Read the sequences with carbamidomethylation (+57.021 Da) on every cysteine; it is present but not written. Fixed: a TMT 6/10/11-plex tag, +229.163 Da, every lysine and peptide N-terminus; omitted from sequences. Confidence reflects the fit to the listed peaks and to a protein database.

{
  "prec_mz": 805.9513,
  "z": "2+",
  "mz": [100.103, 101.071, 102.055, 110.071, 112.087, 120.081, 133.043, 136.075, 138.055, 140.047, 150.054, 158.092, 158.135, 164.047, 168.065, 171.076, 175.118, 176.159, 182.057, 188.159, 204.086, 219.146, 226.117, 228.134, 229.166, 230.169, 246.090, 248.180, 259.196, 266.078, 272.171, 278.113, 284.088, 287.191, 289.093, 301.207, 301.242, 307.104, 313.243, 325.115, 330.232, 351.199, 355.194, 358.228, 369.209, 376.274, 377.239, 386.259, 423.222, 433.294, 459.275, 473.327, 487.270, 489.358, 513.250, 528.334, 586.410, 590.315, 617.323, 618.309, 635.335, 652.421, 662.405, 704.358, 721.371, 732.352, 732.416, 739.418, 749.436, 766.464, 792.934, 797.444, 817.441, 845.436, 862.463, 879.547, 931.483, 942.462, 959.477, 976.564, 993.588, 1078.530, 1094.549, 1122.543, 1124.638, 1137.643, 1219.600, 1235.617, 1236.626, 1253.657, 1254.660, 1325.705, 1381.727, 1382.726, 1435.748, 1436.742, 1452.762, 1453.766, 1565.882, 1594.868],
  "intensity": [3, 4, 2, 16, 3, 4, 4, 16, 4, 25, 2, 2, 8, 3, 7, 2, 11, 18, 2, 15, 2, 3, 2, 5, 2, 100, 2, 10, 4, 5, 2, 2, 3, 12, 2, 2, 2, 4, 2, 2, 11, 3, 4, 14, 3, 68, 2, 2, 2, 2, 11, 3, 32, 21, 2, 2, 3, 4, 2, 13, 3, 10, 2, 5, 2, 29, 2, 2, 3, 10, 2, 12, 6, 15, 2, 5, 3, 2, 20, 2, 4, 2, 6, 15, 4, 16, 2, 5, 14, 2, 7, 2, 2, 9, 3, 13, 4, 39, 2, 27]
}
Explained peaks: 376.274: y1 | 489.358: y2 | 652.421: y3 | 766.464: y4 | 879.547: y5 | 993.588: y6 | 1124.638: y7 | 287.191: b1 | 358.228: b2 | 487.270: b3 | 618.309: b4 | 732.352: b5 | 845.436: b6 | 959.477: b7 | 1122.543: b8 | 1235.617: b9 | 749.436: y4-NH3 | 976.564: y6-NH3 | 259.196: a1 | 330.232: a2 | 459.275: a3 | 590.315: a4 | 704.358: a5 | 817.441: a6 | 931.483: a7 | 1094.549: a8 | 797.444: precursor-NH3^2 | 228.134: NL internal | 246.090: MN internal | 278.113: NY internal | 102.055: E immonium | 136.075: Y immonium | 230.169: whole tag
Peptide call: GAEMNLNYIK
Probability: 0.99
Calculated mass: 1609.8904 Da; Cleavages seen: 9 of 9; Source protein: glutamyl aminopeptidase (NEMVEDRAFT_v1g207110, A7S5H5); Position in protein: 443-452; Species: Nematostella vectensis

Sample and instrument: The analysed material came from Nematostella vectensis. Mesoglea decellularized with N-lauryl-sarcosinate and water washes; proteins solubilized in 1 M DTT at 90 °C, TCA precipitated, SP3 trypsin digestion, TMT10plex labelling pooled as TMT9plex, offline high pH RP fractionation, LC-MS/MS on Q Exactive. Sample details: material: decellularized mesoglea (extracellular matrix). The digestion used trypsin. The instrument was Q Exactive.